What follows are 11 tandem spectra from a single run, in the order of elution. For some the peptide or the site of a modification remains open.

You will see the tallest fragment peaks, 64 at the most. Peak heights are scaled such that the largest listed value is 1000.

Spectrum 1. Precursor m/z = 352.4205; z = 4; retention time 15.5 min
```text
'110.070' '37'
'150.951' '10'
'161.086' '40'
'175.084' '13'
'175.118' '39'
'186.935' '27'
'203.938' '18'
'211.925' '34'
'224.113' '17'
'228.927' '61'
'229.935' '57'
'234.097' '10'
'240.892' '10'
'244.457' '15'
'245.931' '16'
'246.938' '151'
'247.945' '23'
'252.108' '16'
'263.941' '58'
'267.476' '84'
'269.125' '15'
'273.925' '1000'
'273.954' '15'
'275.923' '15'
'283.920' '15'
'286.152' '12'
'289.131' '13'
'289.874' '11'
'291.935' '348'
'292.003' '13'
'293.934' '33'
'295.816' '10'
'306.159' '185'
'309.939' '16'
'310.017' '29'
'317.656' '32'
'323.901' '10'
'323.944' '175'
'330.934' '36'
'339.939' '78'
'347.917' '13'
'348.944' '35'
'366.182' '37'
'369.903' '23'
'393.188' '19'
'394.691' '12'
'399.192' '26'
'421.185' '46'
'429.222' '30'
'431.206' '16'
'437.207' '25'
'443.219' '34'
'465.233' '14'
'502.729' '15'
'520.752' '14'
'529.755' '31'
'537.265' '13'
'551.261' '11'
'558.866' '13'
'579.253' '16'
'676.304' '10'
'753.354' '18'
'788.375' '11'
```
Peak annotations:
ion	m/z
y2	306.159
y3	421.185
y1	175.118
imm. H	110.070
b7^2	366.182
b9^2	443.219
b6^2	317.656
y9^2	529.755
y10^3	399.192
y12^3	437.207
y5	579.253
b7^3	244.457
y8^2	465.233
y9-H2O^2	520.752
parent-H2O^4	347.917
y2-NH3	289.131
b4^2	175.084
b11^2	551.261
y6	676.304
b9^3	295.816
Candidates:
* PGGHERPPGTDMR (99%)
Modified residues: none
Calculated monoisotopic mass: 1405.6521 Da
Residues whose order the peaks leave open: none

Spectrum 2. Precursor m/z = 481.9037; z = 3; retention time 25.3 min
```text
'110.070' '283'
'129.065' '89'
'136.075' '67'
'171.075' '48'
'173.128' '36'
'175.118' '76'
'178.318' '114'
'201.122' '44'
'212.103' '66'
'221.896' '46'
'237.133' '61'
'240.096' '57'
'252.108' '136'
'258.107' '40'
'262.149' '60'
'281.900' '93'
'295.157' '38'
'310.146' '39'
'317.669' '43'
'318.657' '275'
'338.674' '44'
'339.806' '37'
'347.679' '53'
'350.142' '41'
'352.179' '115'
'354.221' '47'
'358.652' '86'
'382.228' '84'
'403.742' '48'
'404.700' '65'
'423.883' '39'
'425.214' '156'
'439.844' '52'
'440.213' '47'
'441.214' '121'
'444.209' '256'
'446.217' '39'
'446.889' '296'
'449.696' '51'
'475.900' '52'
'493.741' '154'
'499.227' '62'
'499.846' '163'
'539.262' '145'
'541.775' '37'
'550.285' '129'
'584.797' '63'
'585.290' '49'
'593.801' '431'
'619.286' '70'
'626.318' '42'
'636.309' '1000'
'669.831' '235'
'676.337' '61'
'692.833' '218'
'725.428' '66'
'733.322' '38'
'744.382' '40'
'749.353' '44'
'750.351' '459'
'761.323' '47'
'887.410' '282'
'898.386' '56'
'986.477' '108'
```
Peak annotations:
ion	m/z
y5	636.309
y6	750.351
y10^2	593.801
imm. H	110.070
y7	887.410
y5^2	318.657
y7^2	444.209
y12-H2O^2	669.831
y3	425.214
y8^2	493.741
HN internal	252.108
y9^2	550.285
y8	986.477
y1	175.118
y5-NH3	619.286
imm. Y	136.075
NP internal	212.103
b8^2	404.700
y10-H2O^2	584.797
b7-H2O	676.337
VH internal	237.133
y2	262.149
b3-H2O	240.096
b7^2	347.679
parent-H2O^3	475.900
y10-NH3^2	585.290
ST[-18.0106] internal	171.075
b5-H2O	440.213
b7-H2O^2	338.674
SL internal	201.122
y11-H2O^2	626.318
b3	258.107
y11^3	423.883
y5-NH3^2	310.146
y6-NH3	733.322
y9-NH3^2	541.775
SL-CO internal	173.128
Candidates:
* SST[-18.0106]SLVHNPNYSR (40%)
* S[-18.0106]STSLVHNPNYSR (25%)
* SS[-18.0106]TSLVHNPNYSR (25%)
These differ only in where the modification sits.
Taxon: Rhodotorula toruloides

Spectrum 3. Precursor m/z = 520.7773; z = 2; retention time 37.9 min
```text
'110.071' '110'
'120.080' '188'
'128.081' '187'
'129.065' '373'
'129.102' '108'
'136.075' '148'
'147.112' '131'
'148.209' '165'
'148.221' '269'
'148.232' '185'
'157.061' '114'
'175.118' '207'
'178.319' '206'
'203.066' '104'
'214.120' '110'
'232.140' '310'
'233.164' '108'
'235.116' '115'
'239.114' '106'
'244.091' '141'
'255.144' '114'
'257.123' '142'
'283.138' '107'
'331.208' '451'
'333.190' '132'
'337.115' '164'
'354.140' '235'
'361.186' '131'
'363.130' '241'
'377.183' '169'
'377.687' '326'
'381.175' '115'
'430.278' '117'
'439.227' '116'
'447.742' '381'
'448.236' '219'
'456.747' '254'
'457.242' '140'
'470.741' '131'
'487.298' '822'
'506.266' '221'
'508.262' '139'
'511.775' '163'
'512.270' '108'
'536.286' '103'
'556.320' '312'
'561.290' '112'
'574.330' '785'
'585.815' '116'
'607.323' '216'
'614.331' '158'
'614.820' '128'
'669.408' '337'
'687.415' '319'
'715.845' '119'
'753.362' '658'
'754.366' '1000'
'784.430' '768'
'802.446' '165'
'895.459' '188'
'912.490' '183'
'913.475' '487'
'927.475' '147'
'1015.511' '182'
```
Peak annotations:
ion	m/z
y5	487.298
y6	574.330
y8	784.430
y3	331.208
y9-H2O^2	447.742
b2	129.065
y7-H2O	669.408
y7	687.415
y6-H2O	556.320
y2	232.140
y9^2	456.747
b4	354.140
y9-NH3^2	448.236
y1	175.118
y9-NH3	895.459
y9	912.490
b4-NH3	337.115
parent-H2O^2	511.775
b3	257.123
y4	430.278
b3-H2O	239.114
Candidates:
* GAQD[-18.0106]LSGVVGR (90%)
Modified residues: dehydration on D4
Calculated monoisotopic mass: 1039.5411 Da
Residues whose order the peaks leave open: G1-A2

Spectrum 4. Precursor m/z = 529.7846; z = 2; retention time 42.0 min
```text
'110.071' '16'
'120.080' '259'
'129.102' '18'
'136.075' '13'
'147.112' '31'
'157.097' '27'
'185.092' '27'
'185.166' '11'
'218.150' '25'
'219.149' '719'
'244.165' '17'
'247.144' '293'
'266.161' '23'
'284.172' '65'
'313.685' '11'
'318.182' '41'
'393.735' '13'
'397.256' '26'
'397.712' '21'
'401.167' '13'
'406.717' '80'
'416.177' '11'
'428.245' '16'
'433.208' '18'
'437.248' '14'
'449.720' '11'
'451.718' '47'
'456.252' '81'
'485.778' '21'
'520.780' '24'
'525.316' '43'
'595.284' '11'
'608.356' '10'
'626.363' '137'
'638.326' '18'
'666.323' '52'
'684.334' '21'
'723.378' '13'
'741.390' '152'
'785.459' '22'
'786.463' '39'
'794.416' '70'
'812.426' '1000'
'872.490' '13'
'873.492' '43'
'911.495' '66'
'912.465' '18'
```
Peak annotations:
ion	m/z
y8	812.426
a2	219.149
b2	247.144
imm. F	120.080
y7	741.390
y6	626.363
y9^2	456.252
y8^2	406.717
y8-H2O	794.416
y9	911.495
y2	284.172
y5	525.316
b3	318.182
y1	147.112
y3	397.256
parent-H2O^2	520.780
y2-H2O	266.161
y8-H2O^2	397.712
b9	912.465
y1-H2O	129.102
b4	433.208
imm. H	110.071
y7-H2O	723.378
y6^2	313.685
y6-H2O	608.356
Candidates:
* FVADTGALHK (99%)
Modified residues: none
Calculated monoisotopic mass: 1057.5556 Da
Residues whose order the peaks leave open: G6-A7

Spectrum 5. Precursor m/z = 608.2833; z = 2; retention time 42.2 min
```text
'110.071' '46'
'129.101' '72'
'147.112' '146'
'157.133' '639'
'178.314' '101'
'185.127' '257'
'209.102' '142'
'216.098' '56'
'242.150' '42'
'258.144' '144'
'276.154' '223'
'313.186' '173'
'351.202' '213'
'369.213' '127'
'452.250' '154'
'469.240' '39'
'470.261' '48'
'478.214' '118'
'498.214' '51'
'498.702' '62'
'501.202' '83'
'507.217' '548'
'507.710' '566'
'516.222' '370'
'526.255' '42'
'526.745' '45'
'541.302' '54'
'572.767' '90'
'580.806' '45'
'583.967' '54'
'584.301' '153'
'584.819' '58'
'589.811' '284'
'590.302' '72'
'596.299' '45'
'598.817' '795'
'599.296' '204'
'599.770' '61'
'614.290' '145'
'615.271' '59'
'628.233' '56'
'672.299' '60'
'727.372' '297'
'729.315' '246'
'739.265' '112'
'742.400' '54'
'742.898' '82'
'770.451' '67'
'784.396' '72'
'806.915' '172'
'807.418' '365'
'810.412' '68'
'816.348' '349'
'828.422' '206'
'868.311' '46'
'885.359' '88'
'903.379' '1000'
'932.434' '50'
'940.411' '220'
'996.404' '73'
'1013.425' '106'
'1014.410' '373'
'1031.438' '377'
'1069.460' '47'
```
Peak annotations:
ion	m/z
y9	903.379
a2	157.133
y10-NH3^2	507.710
y10-H2O^2	507.217
y10	1031.438
y10-NH3	1014.410
y10^2	516.222
y8	816.348
b2	185.127
y7	729.315
y2	276.154
b10	940.411
b3	313.186
y1	147.112
y2-H2O	258.144
y4	478.214
y10-H2O	1013.425
y11^2	572.767
y9-H2O	885.359
y1-H2O	129.101
parent-NH3^2	599.770
y6	672.299
y5	615.271
QS internal	216.098
b11	1069.460
imm. H	110.071
b6-H2O	526.255
IQ internal	242.150
b5-H2O	469.240
Candidates:
* AIQSSGGHSDEK (99%)
Modified residues: none
Calculated monoisotopic mass: 1214.5527 Da
Taxon: Rhodotorula toruloides
Residues whose order the peaks leave open: S9-D10

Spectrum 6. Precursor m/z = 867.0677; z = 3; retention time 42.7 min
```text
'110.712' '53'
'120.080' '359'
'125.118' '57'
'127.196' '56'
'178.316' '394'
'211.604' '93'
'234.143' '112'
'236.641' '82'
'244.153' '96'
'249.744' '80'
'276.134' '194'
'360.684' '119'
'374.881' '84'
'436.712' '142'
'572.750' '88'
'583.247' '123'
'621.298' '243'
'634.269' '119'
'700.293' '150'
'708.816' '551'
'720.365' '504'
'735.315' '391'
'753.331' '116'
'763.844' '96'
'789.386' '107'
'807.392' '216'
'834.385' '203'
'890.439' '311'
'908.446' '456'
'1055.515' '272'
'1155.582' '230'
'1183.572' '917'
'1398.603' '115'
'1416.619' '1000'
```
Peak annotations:
ion	m/z
y13	1416.619
b10	1183.572
y13^2	708.816
b6	720.365
b8	908.446
y7	735.315
imm. F	120.080
b8-H2O	890.439
b9	1055.515
b5	621.298
a10	1155.582
b7	807.392
y8	834.385
FQ internal	276.134
y13-NH3^2	700.293
PDQNQ internal	583.247
b6^2	360.684
y6	634.269
y13-H2O	1398.603
y2	234.143
b7-H2O	789.386
y14-H2O^2	763.844
Candidates:
* RYETAVSTFQPDQNQVTT[-18.0106]SDDSK (10%)
* RYETAVSTFQPDQNQVTTSD[-18.0106]DSK (10%)
* RYETAVSTFQPDQNQVTTSDD[-18.0106]SK (10%)
* RYETAVSTFQPDQNQVTTS[-18.0106]DDSK (5%)
These differ only in where the modification sits.

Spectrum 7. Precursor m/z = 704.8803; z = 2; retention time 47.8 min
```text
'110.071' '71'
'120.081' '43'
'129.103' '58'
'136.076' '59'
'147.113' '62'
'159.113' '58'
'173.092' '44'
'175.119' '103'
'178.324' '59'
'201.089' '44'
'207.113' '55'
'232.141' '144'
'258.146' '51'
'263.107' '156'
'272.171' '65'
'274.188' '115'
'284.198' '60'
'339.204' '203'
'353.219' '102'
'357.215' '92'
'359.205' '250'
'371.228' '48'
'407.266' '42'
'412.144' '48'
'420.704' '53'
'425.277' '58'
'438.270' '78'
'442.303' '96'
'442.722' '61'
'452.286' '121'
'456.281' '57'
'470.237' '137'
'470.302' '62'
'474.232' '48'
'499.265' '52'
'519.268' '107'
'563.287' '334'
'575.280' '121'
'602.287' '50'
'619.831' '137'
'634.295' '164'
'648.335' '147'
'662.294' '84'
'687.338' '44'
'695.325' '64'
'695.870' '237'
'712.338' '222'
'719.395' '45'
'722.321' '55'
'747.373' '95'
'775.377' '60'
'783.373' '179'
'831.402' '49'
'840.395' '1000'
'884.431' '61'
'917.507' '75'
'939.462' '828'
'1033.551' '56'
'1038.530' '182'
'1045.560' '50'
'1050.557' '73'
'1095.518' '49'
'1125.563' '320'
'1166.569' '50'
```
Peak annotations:
ion	m/z
y8	840.395
y9	939.462
y11^2	563.287
y11	1125.563
y3	359.205
parent-H2O^2	695.870
y6	712.338
y10	1038.530
y7	783.373
y13^2	648.335
y9^2	470.237
y12^2	619.831
b5-H2O	452.286
y5	575.280
y1	175.119
b4-H2O	353.219
a5	442.303
GISV internal	357.215
b10-H2O	917.507
b11	1050.557
imm. H	110.071
y2	272.171
b5	470.302
b3	284.198
y8^2	420.704
GIS internal	258.146
y4	474.232
b4	371.228
Candidates:
* LGISVVGAHTDSPR (99%)
Modified residues: none
Calculated monoisotopic mass: 1407.7470 Da
Residues whose order the peaks leave open: none

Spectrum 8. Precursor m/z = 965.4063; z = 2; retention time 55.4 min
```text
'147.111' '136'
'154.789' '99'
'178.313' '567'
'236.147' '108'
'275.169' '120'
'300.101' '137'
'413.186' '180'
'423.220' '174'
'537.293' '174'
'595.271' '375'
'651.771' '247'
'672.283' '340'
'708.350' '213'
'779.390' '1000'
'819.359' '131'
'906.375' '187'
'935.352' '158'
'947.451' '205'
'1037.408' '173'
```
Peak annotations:
ion	m/z
y11^2	651.771
y8	906.375
b3	413.186
y9	1037.408
b2	300.101
y1	147.111
y3	275.169
Candidates:
* C[+125.0477]AIGSAHQMGSC[+125.0477]QMGAK (90%)
Modified residues: N-ethylmaleimide on C1 and N-ethylmaleimide on C12
Calculated monoisotopic mass: 1928.8001 Da
Residues whose order the peaks leave open: C1-A2, G4-A6, H7-Q8, G10-M14, G15-A16

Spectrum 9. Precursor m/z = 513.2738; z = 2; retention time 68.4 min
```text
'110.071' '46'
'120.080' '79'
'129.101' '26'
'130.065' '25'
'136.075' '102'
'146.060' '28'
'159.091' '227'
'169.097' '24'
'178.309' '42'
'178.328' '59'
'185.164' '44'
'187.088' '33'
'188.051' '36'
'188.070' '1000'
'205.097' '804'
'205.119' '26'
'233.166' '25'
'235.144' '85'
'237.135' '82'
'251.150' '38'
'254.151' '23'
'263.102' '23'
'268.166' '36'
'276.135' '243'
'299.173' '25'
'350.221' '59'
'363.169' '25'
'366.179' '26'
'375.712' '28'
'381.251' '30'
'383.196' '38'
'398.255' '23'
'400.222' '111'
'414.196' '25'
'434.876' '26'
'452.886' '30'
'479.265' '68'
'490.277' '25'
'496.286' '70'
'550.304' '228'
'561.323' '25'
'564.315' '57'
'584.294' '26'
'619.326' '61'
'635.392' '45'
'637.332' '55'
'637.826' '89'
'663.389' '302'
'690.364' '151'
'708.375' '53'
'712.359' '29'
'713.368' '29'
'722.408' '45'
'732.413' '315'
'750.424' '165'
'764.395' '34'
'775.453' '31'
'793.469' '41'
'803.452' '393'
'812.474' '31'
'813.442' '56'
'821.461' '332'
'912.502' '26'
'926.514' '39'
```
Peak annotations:
ion	m/z
y1	205.097
b8-H2O	803.452
b8	821.461
b7-H2O	732.413
b6	663.389
y2	276.135
b5	550.304
imm. W	159.091
b7	750.424
b2	237.135
b4	479.265
b3	350.221
imm. H	110.071
a6	635.392
a8	793.469
HL internal	251.150
y1-H2O	187.088
b7^2	375.712
y3	363.169
Candidates:
* VHLEALSAW (99%)
Modified residues: none
Calculated monoisotopic mass: 1024.5342 Da
Residues whose order the peaks leave open: V1-H2

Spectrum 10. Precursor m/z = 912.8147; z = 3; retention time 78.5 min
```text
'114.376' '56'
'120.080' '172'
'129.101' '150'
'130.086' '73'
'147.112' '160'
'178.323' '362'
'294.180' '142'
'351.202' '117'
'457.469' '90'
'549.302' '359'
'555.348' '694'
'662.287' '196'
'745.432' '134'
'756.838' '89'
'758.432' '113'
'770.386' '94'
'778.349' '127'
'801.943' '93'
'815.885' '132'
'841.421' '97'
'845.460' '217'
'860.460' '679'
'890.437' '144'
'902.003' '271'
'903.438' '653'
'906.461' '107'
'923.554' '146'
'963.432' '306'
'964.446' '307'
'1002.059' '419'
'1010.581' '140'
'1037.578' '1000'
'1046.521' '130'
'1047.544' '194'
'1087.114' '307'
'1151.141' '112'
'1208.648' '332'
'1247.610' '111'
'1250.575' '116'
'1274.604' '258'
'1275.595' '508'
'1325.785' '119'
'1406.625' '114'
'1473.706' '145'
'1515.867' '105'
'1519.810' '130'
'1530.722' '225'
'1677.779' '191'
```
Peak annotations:
ion	m/z
y21^2	1037.578
y5	555.348
y20^2	1002.059
y24^2	1208.648
y22^2	1087.114
y18^2	902.003
y17^2	845.460
b6	662.287
y1	147.112
y1-H2O	129.101
y9	923.554
y10	1010.581
b10	1046.521
y15^2	758.432
y23^2	1151.141
y16^2	801.943
y1-NH3	130.086
Candidates:
* ATM[+15.9949]DQVASLLSSPSHALSPSAIPPTLK isolated at M+1 (65%)
* ATM[+15.9949]DQVASLLSSPSHAISPSAIPPTLK isolated at M+1 (30%)
Mass alone cannot separate the I and L versions.

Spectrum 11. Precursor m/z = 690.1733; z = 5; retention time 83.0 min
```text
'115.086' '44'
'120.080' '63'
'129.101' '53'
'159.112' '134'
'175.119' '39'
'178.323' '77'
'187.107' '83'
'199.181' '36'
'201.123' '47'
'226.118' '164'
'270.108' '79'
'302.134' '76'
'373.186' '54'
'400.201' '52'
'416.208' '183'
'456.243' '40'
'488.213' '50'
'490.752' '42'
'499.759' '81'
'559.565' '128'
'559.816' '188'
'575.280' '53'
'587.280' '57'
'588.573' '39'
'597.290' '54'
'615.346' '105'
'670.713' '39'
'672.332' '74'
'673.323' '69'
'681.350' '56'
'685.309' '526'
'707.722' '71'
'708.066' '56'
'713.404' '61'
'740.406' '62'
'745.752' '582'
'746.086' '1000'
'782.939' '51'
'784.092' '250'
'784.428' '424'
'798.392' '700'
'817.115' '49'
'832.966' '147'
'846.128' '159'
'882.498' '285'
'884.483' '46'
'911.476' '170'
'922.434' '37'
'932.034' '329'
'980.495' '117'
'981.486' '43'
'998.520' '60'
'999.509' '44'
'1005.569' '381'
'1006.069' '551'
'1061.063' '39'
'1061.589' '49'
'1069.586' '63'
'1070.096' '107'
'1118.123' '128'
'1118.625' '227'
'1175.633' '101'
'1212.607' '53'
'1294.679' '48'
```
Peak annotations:
ion	m/z
y19^3 isotope	746.086
b7	798.392
y19^3	745.752
y17^2 isotope	1006.069
b6	685.309
y20^3 isotope	784.428
y17^2	1005.569
y16^2	932.034
y15^2	882.498
y20^3	784.092
y19^2 isotope	1118.625
b3	416.208
b8	911.476
QP internal	226.118
y22^3	846.128
y14^2	832.966
SV-CO internal	159.112
y19^2	1118.123
b9-H2O	980.495
y5	615.346
y20^2	1175.633
SV internal	187.107
b9^2	499.759
PGD internal	270.108
SVD internal	302.134
imm. F	120.080
y18^3	713.404
PQF internal	373.186
b11	1212.607
DPQF internal	488.213
y21^3	817.115
y11	1294.679
IS internal	201.123
b9-NH3	981.486
b9-H2O^2	490.752
b8^2	456.243
y1	175.119
y17^3	670.713
Candidates:
* RMQPGDLISVDPQFVVTLRPGNPWKPETLR (99%)
Modified residues: none
Calculated monoisotopic mass: 3445.8293 Da
Residues whose order the peaks leave open: R1-Q3, P4-D6, T17-R19, P20-K25, P26-L29

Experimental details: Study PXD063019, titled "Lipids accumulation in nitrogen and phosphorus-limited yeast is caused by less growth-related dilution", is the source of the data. The study covers Yarrowia lipolytica and Rhodotorula toruloides. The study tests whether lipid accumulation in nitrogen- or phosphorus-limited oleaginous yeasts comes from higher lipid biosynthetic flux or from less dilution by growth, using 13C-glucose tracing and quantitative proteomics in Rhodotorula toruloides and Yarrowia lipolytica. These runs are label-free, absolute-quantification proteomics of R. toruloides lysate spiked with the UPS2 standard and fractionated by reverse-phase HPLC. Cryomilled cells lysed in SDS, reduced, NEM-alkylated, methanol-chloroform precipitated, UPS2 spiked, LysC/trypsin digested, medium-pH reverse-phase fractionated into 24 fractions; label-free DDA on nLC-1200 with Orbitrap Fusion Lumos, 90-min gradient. Recorded for this sample: strain: IFO0880; material: cells; method: label-free data-dependent acquisition, Orbitrap Fusion Lumos. Digest: trypsin. Tandem mass spectra were obtained by HCD.